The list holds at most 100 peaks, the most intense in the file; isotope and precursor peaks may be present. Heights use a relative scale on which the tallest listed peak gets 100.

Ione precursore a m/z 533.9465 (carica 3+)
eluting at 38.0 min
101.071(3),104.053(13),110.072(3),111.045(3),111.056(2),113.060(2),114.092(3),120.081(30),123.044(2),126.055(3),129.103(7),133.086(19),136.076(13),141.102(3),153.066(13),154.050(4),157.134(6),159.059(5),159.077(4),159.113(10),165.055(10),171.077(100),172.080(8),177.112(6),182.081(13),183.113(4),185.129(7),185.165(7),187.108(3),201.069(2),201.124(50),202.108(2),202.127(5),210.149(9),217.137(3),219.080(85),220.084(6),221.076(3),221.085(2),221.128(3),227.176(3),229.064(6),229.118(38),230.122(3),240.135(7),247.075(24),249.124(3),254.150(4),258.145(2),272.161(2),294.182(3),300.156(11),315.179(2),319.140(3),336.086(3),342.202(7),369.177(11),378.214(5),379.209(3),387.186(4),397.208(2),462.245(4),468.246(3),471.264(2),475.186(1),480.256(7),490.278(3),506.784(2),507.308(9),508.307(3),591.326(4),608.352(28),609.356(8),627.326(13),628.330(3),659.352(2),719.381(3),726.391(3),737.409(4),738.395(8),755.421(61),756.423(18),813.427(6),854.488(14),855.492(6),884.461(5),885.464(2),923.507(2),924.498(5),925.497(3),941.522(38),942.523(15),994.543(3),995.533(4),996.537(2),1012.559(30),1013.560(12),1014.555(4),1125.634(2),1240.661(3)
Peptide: DMLDIASVFTGRFK, probability 0.99
PTMs: none | Elemental formula: C72H114N18O21S | Mass error: +3.1 ppm | Explained intensity: 67% | Bond coverage: 10 of 13 | From protein: Semaphorin-6A (SEMA6A, Q9H2E6) | Order taken from the database: D1-M2, G11-R12, F13-K14
Identified fragments: y2 = 294.18; y4 = 507.31; y5 = 608.35; y6 = 755.42; y6²⁺ = 378.21; y7 = 854.49; y8 = 941.52; y8²⁺ = 471.26; y9 = 1012.56; y9²⁺ = 506.78; y10 = 1125.63; y11 = 1240.66; b2 = 247.08; b4 = 475.19; y1-H2O = 129.10; y4-NH3 = 490.28; y5-NH3 = 591.33; y6-H2O = 737.41; y6-NH3 = 738.40; y8-H2O = 923.51; y8-NH3 = 924.50; y9-H2O = 994.54; y9-NH3 = 995.53; b2-H2O = 229.06; a2 = 219.08; int. IA-CO = 157.13; int. AS = 159.08; int. SV-CO = 159.11; int. IA = 185.13; int. SV = 187.11; int. LD-CO = 201.12; int. FT-CO = 221.13; int. LD = 229.12; int. ASV-H2O = 240.14; int. FT = 249.12; int. IAS-H2O = 254.15; int. ASV = 258.15; int. IAS = 272.16; int. DIA = 300.16; int. TGR = 315.18; int. LDI = 342.20; int. DIAS = 387.19; int. FTGR = 462.25; immonium M = 104.05; immonium F = 120.08; int. LD-CO iso1 = 202.13; a2 iso1 = 220.08; a2 iso2 = 221.09; int. LD iso1 = 230.12; y4 iso1 = 508.31; y5 iso1 = 609.36; y6 iso1 = 756.42; y7 iso1 = 855.49; y8-NH3 iso1 = 925.50; y8 iso1 = 942.52; y9-NH3 iso1 = 996.54; y9 iso1 = 1013.56; y9 iso2 = 1014.56

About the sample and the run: Species: Homo sapiens. HLA-DQ was affinity purified with anti-DQ antibody SPV-L3, and peptides were acid eluted and desalted on C18 tips. Analysis used nano-LC on a PepMap C18 15 cm column with a 45 min gradient, Q Exactive data-dependent MS/MS, and MaxQuant label-free quantification. Recorded for this sample: strain: EBV-transformed B-lymphoblastoid cell line; material: cells; medium: RPMI with 10% fetal calf serum; extract: HLA-DQ bound peptides, anti-DQ affinity purification and acid elution; method: nano-LC C18, Q Exactive data-dependent acquisition, positive mode. Ions fragmented via HCD.